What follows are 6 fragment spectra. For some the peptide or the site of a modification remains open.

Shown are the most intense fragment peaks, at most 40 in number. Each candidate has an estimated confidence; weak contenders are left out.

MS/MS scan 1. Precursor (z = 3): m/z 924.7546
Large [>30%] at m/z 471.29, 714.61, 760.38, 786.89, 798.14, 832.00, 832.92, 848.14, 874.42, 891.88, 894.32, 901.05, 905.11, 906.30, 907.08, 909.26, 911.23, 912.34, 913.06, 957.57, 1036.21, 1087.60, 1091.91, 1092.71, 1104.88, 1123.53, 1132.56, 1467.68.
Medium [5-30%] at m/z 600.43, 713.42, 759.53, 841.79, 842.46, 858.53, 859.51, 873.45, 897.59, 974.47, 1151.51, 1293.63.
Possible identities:
* INADGSDFC[Carbamidomethyl]VFSDDPQYQIEPINK (60%)
* none of these (40%)
What each peak is:
714.61 → b13++
1132.56 → y9
957.57 → b17-H2O++
471.29 → y4 or b5
1151.51 → y19++ or b20++
600.43 → y5
713.42 → y6

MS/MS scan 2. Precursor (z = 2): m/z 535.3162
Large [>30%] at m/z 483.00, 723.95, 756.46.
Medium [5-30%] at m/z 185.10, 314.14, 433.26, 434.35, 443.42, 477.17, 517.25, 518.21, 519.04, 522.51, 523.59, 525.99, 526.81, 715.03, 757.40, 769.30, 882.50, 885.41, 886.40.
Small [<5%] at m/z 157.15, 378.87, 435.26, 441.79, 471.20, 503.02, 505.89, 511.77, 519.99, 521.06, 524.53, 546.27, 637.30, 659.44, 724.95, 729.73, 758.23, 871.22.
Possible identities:
* ALEPIIQASK (85%)
* none of these (15%)
Calculated monoisotopic mass: 1068.6179 Da
Matched intensity: 45%
Stretches of unproven order: A1-L2, Q7-K10
What each peak is:
756.46 → y7
757.40 → y7 isotope
443.42 → y8++
885.41 → y8
525.99 → precursor-H2O++
314.14 → b3
185.10 → b2
886.40 → y8 isotope
433.26 → y4
378.87 → y7++
157.15 → a2
637.30 → b6
546.27 → y5
659.44 → y6

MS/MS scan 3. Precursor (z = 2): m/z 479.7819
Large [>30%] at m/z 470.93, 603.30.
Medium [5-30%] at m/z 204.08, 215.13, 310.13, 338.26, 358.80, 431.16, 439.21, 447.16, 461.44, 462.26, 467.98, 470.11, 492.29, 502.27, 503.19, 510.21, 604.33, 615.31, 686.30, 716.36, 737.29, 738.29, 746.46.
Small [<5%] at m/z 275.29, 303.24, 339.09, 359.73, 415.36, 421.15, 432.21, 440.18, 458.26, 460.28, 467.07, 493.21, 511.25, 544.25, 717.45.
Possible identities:
* EIITAQVGK (99%)
Calculated monoisotopic mass: 957.5495 Da
Matched intensity: 70%
Stretches of unproven order: G8-K9
What each peak is:
470.93 → precursor-H2O++
603.30 → y6
431.16 → y4
716.36 → y7
358.80 → y7++
502.27 → y5
737.29 → b7-H2O
439.21 → b4-H2O
338.26 → b3-H2O
604.33 → y6 isotope
204.08 → y2
215.13 → a2
510.21 → b5-H2O
717.45 → y7 isotope
303.24 → y3
432.21 → y4 isotope
440.18 → b4-H2O isotope
415.36 → y8++
511.25 → b5-H2O isotope

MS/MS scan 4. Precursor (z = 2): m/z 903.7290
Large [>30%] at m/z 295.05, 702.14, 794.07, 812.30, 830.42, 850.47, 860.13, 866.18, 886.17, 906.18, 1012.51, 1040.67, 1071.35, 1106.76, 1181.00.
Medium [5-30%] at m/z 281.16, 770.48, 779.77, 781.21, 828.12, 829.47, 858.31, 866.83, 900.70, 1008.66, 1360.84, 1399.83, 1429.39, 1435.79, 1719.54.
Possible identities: unidentified

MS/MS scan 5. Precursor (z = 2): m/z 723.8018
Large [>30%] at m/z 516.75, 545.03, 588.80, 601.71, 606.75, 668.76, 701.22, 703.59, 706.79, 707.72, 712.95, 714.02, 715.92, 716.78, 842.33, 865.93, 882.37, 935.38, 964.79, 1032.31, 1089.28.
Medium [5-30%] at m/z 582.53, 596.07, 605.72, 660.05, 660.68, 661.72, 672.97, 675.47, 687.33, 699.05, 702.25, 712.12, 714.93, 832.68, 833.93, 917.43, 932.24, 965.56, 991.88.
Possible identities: no peptide assigned

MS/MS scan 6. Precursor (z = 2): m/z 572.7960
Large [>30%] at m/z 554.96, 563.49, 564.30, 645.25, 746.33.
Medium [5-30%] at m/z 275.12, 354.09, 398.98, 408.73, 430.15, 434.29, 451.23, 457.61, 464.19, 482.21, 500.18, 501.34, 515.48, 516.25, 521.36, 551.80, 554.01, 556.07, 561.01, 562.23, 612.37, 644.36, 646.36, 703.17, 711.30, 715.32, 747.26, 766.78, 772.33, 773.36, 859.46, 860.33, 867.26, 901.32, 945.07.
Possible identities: unassigned

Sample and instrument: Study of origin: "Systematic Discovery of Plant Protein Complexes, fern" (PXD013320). Sample: Ceratopteris richardii. Proteins were digested with trypsin. Measurements were performed with Orbitrap Fusion as the instrument. Fragments were measured at unit resolution, so match them within 0.5 m/z.